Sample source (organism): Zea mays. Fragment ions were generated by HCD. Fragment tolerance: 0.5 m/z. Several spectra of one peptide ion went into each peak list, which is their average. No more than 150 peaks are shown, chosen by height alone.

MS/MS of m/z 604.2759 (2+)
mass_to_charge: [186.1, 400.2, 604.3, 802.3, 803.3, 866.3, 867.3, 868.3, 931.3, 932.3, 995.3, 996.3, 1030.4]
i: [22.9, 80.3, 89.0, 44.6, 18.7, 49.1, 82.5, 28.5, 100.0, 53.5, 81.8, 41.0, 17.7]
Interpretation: IVEGM(ox)DM(ox)PQR
Posterior probability: 90%
Modifications: oxidation on M5 and oxidation on M7
Molecular formula: C48H82N14O18S2
Theoretical neutral mass: 1206.5373 Da
Peak annotations:
400.2 → y3
866.3 → y7
995.3 → y8
996.3 → y8 isotope